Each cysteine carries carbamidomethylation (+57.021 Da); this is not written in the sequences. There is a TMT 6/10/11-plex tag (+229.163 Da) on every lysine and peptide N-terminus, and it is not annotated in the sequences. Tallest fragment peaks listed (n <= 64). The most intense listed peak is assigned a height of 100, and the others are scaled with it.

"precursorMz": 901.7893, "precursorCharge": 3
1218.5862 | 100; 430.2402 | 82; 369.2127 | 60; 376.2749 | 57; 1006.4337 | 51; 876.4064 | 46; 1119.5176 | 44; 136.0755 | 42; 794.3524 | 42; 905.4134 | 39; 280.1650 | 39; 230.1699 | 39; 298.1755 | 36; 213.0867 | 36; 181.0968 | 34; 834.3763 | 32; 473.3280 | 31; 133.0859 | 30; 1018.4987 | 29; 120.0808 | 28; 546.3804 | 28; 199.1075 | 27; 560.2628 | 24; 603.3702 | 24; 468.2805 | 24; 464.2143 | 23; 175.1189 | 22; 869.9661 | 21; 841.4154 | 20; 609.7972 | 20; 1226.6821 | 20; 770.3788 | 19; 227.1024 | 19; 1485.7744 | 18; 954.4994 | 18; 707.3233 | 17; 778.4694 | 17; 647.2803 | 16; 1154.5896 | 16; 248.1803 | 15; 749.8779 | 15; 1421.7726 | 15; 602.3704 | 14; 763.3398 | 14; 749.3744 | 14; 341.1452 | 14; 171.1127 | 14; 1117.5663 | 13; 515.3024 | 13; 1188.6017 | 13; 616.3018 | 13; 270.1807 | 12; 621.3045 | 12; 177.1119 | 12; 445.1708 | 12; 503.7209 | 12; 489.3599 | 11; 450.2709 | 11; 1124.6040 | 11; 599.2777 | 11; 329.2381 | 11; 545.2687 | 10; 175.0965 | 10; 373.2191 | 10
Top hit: NM[+15.9949]SESPDIVPTVAVLAAM[+15.9949]ADGPTR
How sure: confident
Close rivals: -
Elemental formula: C111[13C]4H192N29[15N]O40S2
Monoisotopic mass: 2702.3458 Da
Intensity explained: 55%
Cleavages seen: 16 of 23
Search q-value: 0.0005
Protein match: 3-phosphoshikimate 1-carboxyvinyltransferase (aroA, A0ABX6NGV2)
Location: 328-351
Species: Oceanidesulfovibrio marinus
Peaks accounted for:
1218.5862 | 100 = b9; 430.2402 | 82 = y4; 369.2127 | 60 = internal PTVA; 376.2749 | 57 = none; 1006.4337 | 51 = b7; 876.4064 | 46 = none; 1119.5176 | 44 = b8; 136.0755 | 42 = none; 794.3524 | 42 = b5; 905.4134 | 39 = y9; 280.1650 | 39 = internal VPT-H2O; 230.1699 | 39 = intact tag; 298.1755 | 36 = internal VPT; 213.0867 | 36 = none; 181.0968 | 34 = none; 834.3763 | 32 = y8; 473.3280 | 31 = none; 133.0859 | 30 = none; 1018.4987 | 29 = y10; 120.0808 | 28 = none; 546.3804 | 28 = none; 199.1075 | 27 = none; 560.2628 | 24 = none; 603.3702 | 24 = none; 468.2805 | 24 = internal PTVAV; 464.2143 | 23 = none; 175.1189 | 22 = y1; 869.9661 | 21 = none; 841.4154 | 20 = y9-CH4SO; 609.7972 | 20 = none; 1226.6821 | 20 = none; 770.3788 | 19 = y8-CH4SO; 227.1024 | 19 = none; 1485.7744 | 18 = y15; 954.4994 | 18 = y10-CH4SO; 707.3233 | 17 = b4; 778.4694 | 17 = none; 647.2803 | 16 = none; 1154.5896 | 16 = b9-CH4SO; 248.1803 | 15 = none; 749.8779 | 15 = none; 1421.7726 | 15 = y15-CH4SO; 602.3704 | 14 = none; 763.3398 | 14 = y7; 749.3744 | 14 = none; 341.1452 | 14 = internal ADGP; 171.1127 | 14 = none; 1117.5663 | 13 = y11; 515.3024 | 13 = none; 1188.6017 | 13 = y12; 616.3018 | 13 = y6; 270.1807 | 12 = internal VAV; 621.3045 | 12 = none; 177.1119 | 12 = none; 445.1708 | 12 = none; 503.7209 | 12 = none; 489.3599 | 11 = none; 450.2709 | 11 = none; 1124.6040 | 11 = y12-CH4SO; 599.2777 | 11 = y6-NH3; 329.2381 | 11 = none; 545.2687 | 10 = y5; 175.0965 | 10 = none; 373.2191 | 10 = y3

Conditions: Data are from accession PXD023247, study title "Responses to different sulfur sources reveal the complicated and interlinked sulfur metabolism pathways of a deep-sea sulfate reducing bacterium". The sample was prepared from Oceanidesulfovibrio marinus. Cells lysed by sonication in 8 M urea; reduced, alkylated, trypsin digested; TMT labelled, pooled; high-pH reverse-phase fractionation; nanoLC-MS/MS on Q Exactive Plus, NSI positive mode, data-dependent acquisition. Sample conditions: run type: fraction series; strain: CS1; material: cells. The sample was digested using trypsin. Which instrument and fragmentation? Q Exactive Plus and HCD.